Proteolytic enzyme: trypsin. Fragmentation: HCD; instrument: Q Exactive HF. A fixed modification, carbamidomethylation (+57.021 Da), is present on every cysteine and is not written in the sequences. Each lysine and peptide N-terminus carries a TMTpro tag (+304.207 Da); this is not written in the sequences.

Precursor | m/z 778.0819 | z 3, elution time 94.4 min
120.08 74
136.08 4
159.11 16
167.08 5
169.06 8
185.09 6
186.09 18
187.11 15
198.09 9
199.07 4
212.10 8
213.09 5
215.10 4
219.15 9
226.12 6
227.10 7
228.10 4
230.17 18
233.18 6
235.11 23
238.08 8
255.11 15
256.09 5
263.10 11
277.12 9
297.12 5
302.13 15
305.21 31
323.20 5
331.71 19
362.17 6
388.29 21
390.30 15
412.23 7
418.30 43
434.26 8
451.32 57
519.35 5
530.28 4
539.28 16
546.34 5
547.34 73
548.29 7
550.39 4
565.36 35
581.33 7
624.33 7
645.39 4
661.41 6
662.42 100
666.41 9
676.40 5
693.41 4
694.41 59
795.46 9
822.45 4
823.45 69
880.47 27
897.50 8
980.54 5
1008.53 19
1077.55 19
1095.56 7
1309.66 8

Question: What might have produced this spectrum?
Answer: IEFEGQSVDFVDPNK
Confidence: 99%

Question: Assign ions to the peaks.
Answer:
451.32	y1
565.36	y2
662.42	y3
331.71	y3++
418.30	b1
547.34	b2
694.41	b3
823.45	b4
880.47	b5
1008.53	b6
1095.56	b7
1309.66	b9
645.39	y3-NH3
323.20	y3-NH3++
676.40	b3-H2O
1077.55	b7-H2O
390.30	a1
519.35	a2
666.41	a3
795.46	a4
980.54	a6
159.11	int. SV-CO
185.09	int. DP-CO
186.09	int. GQ
187.11	int. SV
212.10	int. PN
213.09	int. DP
215.10	int. VD
235.11	int. DF-CO
263.10	int. DF
277.12	int. EF
302.13	int. SVD
362.17	int. VDF
120.08	F immonium
305.21	cleaved tag

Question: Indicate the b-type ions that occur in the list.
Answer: b1, b2, b3, b4, b5, b6, b7 and b9.

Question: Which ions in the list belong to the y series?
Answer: y1, y2 and y3.

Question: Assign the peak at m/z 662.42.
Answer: m/z 662.42 represents y3, namely the last 3 residues (PNK), charge 1+.

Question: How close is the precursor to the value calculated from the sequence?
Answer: The calculated m/z is 778.0821, so the error is -0.2 ppm.